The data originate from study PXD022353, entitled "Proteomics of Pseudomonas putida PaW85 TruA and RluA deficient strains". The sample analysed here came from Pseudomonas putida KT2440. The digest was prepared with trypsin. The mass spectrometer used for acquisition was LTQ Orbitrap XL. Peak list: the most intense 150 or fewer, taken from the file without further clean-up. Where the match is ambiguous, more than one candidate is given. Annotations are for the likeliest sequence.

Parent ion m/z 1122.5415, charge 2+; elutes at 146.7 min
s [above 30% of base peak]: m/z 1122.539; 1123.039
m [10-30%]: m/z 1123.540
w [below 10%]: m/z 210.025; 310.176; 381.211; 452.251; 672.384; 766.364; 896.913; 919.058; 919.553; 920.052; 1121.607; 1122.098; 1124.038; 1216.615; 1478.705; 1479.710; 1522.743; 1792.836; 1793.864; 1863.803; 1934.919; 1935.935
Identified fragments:
310.176  y2
381.211  y3
452.251  y4
766.364  y7
672.384  b6
1216.615  b11
1478.705  b13
1792.836  b16
896.913  b16++
1934.919  b18
1122.539  precursor++
1123.039  precursor++ isotope
1123.540  precursor++ 2nd isotope
1124.038  precursor++ 3rd isotope
1479.710  b13 isotope
1935.935  b18 isotope
Interpretation: VRVVSMPC(+57.02)TSVFDAQDAAYK
Match probability: 0.90
Elemental formula: C97H154N26O31S2 | Monoisotopic mass: 2243.0715 Da | Mass error: -1.3 ppm | Explained intensity: 89% | Observed mass: 2243.068 Da | Residues whose order the peaks leave open: V1-M6, P7-V11, F12-D13, A14-D16, Y19-K20